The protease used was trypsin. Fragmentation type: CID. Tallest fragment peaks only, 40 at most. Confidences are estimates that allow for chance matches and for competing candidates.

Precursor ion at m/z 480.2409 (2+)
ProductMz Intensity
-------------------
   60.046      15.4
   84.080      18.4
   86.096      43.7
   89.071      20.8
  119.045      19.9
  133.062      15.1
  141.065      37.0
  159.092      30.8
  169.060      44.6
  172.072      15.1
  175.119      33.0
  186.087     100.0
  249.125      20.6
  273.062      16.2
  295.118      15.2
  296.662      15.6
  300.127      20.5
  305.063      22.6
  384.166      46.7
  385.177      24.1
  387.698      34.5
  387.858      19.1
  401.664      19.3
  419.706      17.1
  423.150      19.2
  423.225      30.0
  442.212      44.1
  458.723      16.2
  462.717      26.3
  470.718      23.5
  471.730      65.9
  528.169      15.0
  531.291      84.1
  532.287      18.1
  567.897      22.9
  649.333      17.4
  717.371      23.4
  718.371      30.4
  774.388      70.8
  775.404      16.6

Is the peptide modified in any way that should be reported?
None.

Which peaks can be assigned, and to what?
imm(L/I): 86.096
imm(W): 159.092
b2-NH3: 169.060
internal-NG: 172.072
y1: 175.119
b2: 186.087
y6(2+): 387.698
prec-NH3(2+): 471.730
y4: 531.291
y5: 717.371
y6: 774.388

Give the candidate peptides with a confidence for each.
ANGWDQLR
How sure: near certain, 98%

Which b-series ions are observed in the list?
b2.